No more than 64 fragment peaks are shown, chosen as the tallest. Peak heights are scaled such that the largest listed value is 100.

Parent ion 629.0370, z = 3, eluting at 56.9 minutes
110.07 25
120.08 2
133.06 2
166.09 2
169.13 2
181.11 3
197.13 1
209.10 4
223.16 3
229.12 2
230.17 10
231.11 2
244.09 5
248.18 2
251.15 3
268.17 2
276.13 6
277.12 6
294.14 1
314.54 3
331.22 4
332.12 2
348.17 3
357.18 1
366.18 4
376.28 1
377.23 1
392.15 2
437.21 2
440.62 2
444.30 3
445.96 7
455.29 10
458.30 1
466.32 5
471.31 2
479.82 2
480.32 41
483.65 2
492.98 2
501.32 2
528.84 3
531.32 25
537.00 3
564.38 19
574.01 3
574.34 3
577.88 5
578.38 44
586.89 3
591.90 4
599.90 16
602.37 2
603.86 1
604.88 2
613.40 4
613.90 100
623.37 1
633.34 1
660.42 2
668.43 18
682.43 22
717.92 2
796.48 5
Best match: (tmt)-TIGTK(tmt)PVAHIDQF (secure)
PTMs: a TMT 6/10/11-plex tag on the N-terminus and a TMT 6/10/11-plex tag on K5; Intensity explained: 67%; Backbone bonds with an ion: 11 of 12; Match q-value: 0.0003; Observed mass: 1884.089 Da; Specificity: one end was not made by the enzyme; Order not fixed by the main ion series: I10-D11
Interpreted peaks: {"110.07": "imm H", "120.08": "imm F", "166.09": "y1+", "169.13": "int. PV-CO", "181.11": "int. AH-CO", "197.13": "int. PV", "209.10": "int. AH", "223.16": "int. HI-CO", "229.12": "int. ID", "230.17": "intact tag", "244.09": "int. DQ", "251.15": "int. HI", "268.17": "int. PVA", "276.13": "y2-H2O+", "277.12": "y2-NH3+", "294.14": "y2+", "331.22": "b1+", "357.18": "int. IDQ", "366.18": "int. HID", "392.15": "y3-NH3+", "437.21": "int. AHID", "444.30": "b2+", "471.31": "b5-H2O++", "480.32": "b5++", "501.32": "b3+", "528.84": "b6++", "578.38": "b7++", "602.37": "b4+", "613.90": "b8++", "623.37": "precursor-NH3+++", "633.34": "int. PVAHID", "682.43": "b9++", "796.48": "b11++"}

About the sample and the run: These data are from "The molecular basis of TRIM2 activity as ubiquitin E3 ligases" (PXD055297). Organisms in this study: Homo sapiens and Mus musculus. Experimental condition: method: TMT isobaric labelling, high pH reversed-phase fractionation, nanoLC-MS/MS DDA; fraction: fraction 3. The digesting enzyme was trypsin. Fragmentation was done with HCD.